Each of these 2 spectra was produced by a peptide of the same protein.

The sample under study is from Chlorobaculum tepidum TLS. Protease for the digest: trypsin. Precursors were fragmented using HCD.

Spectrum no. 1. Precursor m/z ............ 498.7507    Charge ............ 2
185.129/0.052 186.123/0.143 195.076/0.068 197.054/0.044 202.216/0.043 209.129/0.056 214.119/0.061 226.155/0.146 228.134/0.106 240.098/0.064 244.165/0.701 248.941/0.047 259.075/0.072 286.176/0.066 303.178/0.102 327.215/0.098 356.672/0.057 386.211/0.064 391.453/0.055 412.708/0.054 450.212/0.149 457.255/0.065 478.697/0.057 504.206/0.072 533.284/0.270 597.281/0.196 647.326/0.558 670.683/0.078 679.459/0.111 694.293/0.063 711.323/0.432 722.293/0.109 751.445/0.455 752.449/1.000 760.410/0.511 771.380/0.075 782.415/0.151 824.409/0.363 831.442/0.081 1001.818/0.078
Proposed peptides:
1) TALNFM[+15.9949]QR (prob. 0.99)
Explained peaks:
286.18,b3
303.18,y2
412.71,y6++
450.21,y3
533.28,y4-CH4SO
597.28,y4
647.33,y5-CH4SO
694.29,y5-NH3
711.32,y5
760.41,y6-CH4SO
824.41,y6
831.44,y7-CH4SO

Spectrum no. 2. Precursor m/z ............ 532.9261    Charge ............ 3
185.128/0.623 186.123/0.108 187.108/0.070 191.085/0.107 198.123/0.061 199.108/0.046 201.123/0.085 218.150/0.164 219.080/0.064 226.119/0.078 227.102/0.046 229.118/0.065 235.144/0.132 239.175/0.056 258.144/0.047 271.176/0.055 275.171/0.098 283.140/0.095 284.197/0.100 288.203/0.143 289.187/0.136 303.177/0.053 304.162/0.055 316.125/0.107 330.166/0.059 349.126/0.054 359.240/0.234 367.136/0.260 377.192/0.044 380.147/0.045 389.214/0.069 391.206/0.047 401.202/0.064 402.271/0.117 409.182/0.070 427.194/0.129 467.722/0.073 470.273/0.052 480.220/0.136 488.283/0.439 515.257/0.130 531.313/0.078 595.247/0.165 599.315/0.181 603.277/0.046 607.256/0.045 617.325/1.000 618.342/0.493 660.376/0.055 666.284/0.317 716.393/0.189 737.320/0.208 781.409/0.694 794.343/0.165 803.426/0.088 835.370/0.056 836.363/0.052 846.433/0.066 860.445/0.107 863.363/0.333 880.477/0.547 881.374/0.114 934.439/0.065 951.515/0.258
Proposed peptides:
1) DNHIDAAGSVEEAIR (prob. 0.99)
Explained peaks:
187.11,internal SV
201.12,internal ID-CO
229.12,internal ID
271.18,y2-NH3
288.20,y2
349.13,b3-H2O
359.24,y3
367.14,b3
470.27,y4-H2O
480.22,b4
488.28,y4
595.25,b5
599.32,y5-H2O
617.33,y5
666.28,b6
716.39,y6
737.32,b7
794.34,b8
803.43,y7
860.45,y8
863.36,b9-H2O
881.37,b9
Looks chimeric with: LAVYSEIAAK (2+), giving b2 185.13, y2 218.15, b3 284.20, y3 289.19, y4 402.27, y5 531.31, y6 618.34, y7 781.41, y8 880.48, y9 951.52

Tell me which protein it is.
Probable nicotinate-nucleotide pyrophosphorylase [carboxylating] (nadC, Q8KB55).

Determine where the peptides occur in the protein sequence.
TALNFMQR (113-120), DNHIDAAGSVEEAIR (180-194).

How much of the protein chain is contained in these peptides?
Together they cover 23 out of 300 residues (8%).